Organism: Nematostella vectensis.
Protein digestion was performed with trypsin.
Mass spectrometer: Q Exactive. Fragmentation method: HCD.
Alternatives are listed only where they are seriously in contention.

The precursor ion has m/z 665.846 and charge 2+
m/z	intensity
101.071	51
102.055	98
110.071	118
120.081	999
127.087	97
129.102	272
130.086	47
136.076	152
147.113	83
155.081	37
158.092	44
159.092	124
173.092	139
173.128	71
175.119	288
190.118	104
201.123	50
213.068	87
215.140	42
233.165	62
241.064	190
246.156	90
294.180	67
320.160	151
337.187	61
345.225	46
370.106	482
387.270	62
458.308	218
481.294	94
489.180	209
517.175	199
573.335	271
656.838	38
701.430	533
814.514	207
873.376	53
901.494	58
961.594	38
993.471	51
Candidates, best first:
#1 C[+39.9949]PEFIKDLVAR (prob. 75%)
#2 something unlisted (prob. 25%)
Peaks accounted for: 102.055 is Imm-E | 120.081 is Imm-F | 158.092 is y1-NH3 | 175.119 is y1 | 213.068 is a2 | 241.064 is b2 | 246.156 is y2 | 345.225 is y3 | 370.106 is b3 | 458.308 is y4 | 481.294 is y8++ | 489.180 is a4 | 517.175 is b4 | 573.335 is y5 | 656.838 is parent-H2O++ | 701.430 is y6 | 814.514 is y7 | 873.376 is b7